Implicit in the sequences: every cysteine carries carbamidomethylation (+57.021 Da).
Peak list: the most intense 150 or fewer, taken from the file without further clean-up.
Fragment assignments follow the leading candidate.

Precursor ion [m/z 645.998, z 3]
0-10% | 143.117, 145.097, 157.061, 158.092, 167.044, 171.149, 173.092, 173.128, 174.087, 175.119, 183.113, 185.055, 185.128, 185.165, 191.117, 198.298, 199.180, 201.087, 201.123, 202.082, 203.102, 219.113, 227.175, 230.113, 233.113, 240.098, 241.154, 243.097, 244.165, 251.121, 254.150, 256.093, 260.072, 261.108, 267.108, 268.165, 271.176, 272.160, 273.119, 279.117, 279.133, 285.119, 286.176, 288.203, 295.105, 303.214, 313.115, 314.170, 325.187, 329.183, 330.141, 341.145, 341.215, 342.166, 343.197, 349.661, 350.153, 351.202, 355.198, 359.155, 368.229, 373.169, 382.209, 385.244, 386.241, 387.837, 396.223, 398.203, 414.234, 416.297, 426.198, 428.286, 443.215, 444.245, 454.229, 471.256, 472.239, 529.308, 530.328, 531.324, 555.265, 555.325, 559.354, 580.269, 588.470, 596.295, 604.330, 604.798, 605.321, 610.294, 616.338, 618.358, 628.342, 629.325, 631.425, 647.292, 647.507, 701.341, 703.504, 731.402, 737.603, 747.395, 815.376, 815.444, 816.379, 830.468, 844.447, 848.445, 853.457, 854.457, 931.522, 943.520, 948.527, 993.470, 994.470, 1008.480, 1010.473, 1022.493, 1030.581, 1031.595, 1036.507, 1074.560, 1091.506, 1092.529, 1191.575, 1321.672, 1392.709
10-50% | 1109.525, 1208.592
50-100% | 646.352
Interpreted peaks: 175.119 [y1 +R] | 303.214 [y2 +K] | 416.297 [y3 +L] | 531.324 [y4 +D] | 618.358 [y5 +S] | 747.395 [y6 +E] | 848.445 [y7 +T] | 1008.480 [y8 +C] | 1109.525 [y9 +T] | 555.265 [y9 2+] | 1208.592 [y10 +V] | 604.798 [y10 2+] | 1321.672 [y11 +I] | 1392.709 [y12 +A] | 202.082 [b2 +SN] | 273.119 [b3 +A] | 330.141 [b4 +G] | 158.092 [y1-NH3] | 1091.506 [y9-H2O] | 1191.575 [y10-NH3] | 185.055 [b2-NH3] | 256.093 [b3-NH3] | 313.115 [b4-NH3] | 426.198 [b5-NH3] | 174.087 [a2] | 145.097 [TA-CO internal] | 173.092 [TA internal] | 173.128 [VT-CO internal] | 183.113 [VT-H2O internal] | 185.128 [AI internal] | 201.123 [VT internal] | 254.150 [GIT-H2O internal] | 268.165 [ITA-H2O internal] | 272.160 [GIT internal] | 286.176 [ITA internal] | 343.197 [AGIT internal] | 385.244 [TAIV internal] | 444.245 [SDLK internal]
Ranked matches: {"SNAGITAIVTCTESDLKR": "confident"}
Formula: C79H138N24O30S
Residues whose order the peaks leave open: S1-N2, I5-T6

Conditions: Species sampled: Schistosoma mansoni. Experimental condition: material: esophageal fragment; time: adult, 45 days after mouse infection. The peptides come from proteins digested with trypsin.